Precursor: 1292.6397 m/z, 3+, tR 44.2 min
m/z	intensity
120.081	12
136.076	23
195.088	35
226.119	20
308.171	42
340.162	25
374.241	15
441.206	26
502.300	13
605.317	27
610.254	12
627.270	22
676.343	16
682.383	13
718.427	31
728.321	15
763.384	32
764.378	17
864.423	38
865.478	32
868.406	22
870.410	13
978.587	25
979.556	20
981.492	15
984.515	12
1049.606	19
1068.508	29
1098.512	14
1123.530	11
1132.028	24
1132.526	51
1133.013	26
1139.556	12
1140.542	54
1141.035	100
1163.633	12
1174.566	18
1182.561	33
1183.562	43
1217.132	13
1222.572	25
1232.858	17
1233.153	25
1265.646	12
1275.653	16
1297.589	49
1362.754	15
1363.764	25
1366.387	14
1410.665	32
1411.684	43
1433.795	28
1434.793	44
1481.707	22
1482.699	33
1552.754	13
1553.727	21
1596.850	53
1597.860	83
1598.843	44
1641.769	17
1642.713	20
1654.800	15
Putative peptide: GHIPSLLFLANQAAYPQNTGETAALDNGFTSACQQVK (prob. 99%)
Mods: none
Molecular formula: C170H263N47O55S
Theoretical neutral mass: 3874.8948 Da
Precursor error: +0.6 ppm
Share of listed intensity explained: 68%
Cleavages seen: 21 of 36
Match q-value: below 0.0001
Protein's organism: Akkermansia muciniphila
Order taken from the database: G1-H2, P4-L7, N11-A13, P16-T22, G28-F29, Q35-K37
Identified fragments:
120.081	12	imm F
136.076	23	imm Y
195.088	35	b2
226.119	20	int. PQ
308.171	42	b3
340.162	25	int. PQN
374.241	15	y3
441.206	26	unassigned
502.300	13	y4
605.317	27	y5
610.254	12	unassigned
627.270	22	int. PQNTGE
676.343	16	y6
682.383	13	unassigned
718.427	31	b7
728.321	15	unassigned
763.384	32	y7
764.378	17	unassigned
864.423	38	y8
865.478	32	b8
868.406	22	unassigned
870.410	13	unassigned
978.587	25	b9
979.556	20	unassigned
981.492	15	unassigned
984.515	12	unassigned
1049.606	19	b10
1068.508	29	y10
1098.512	14	unassigned
1123.530	11	unassigned
1132.028	24	y22-NH3++
1132.526	51	y22-NH3++ iso1
1133.013	26	unassigned
1139.556	12	unassigned
1140.542	54	y22++
1141.035	100	y22++ iso1
1163.633	12	unassigned
1174.566	18	unassigned
1182.561	33	y11
1183.562	43	y11 iso1
1217.132	13	unassigned
1222.572	25	unassigned
1232.858	17	unassigned
1233.153	25	unassigned
1265.646	12	unassigned
1275.653	16	unassigned
1297.589	49	y12
1362.754	15	b13
1363.764	25	b13 iso1
1366.387	14	unassigned
1410.665	32	y13
1411.684	43	unassigned
1433.795	28	b14
1434.793	44	b14 iso1
1481.707	22	y14
1482.699	33	y14 iso1
1552.754	13	y15
1553.727	21	unassigned
1596.850	53	b15
1597.860	83	b15 iso1
1598.843	44	unassigned
1641.769	17	unassigned
1642.713	20	unassigned
1654.800	15	unassigned

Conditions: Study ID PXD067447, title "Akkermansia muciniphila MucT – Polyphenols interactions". The sample was sourced from Akkermansia muciniphila ATCC BAA-835. Cell pellets lysed by sonication in Tris buffer, proteins reduced, alkylated and trypsin digested; peptides analysed by nanoLC-MS/MS on an nLC1000 with an Orbitrap Exploris 480. The sample: strain: MucT (ATCC BAA-835); material: cells; medium: basal medium; treatment: vehicle control; time: 12 h. Digestion enzyme: trypsin. Recorded with HCD fragmentation (instrument: Orbitrap Exploris 480).